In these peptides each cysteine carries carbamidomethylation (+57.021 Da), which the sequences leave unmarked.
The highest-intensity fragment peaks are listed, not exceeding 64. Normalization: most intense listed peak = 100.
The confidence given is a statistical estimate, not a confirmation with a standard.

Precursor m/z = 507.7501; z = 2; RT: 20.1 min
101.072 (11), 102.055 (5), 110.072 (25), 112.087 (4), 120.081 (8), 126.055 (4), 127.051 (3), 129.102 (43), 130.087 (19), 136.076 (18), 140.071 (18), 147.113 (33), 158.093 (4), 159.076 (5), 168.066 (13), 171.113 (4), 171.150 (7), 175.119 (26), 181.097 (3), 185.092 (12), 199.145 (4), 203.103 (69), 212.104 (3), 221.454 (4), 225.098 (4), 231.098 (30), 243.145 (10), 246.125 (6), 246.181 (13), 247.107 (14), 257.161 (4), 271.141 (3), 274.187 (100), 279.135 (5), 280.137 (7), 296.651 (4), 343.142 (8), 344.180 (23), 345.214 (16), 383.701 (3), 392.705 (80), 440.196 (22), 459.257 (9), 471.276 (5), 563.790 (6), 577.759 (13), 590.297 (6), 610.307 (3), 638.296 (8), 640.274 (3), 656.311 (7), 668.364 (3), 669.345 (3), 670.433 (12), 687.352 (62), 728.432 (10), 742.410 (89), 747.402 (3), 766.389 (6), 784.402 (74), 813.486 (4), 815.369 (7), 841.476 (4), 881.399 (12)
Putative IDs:
1. TEPPMNPTK 99%
PTMs: none | Elemental formula: C43H71N11O15S | Precursor mass error: +0.5 ppm | Bonds covered: 6 of 8 | Organism: Homo sapiens | Residues the ladder does not order: T1-E2, P7-T8
Assigned peaks: 102.055 = immonium E; 129.102 = y1-H2O; 130.087 = y1-NH3; 147.113 = y1; 203.103 = a2; 212.104 = int. NP; 231.098 = b2; 343.142 = int. PMN; 344.180 = y6++; 345.214 = y3; 383.701 = y7-H2O++; 392.705 = y7++; 440.196 = int. PPMN; 459.257 = y4; 590.297 = y5; 638.296 = int. PPMNPT; 669.345 = y6-H2O; 687.352 = y6; 766.389 = y7-H2O; 784.402 = y7

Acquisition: Species sampled: Homo sapiens. Conditions of this sample: material: liver tissue; method: LC-MS/MS, Q Exactive HF. MS2 fragmentation method: HCD.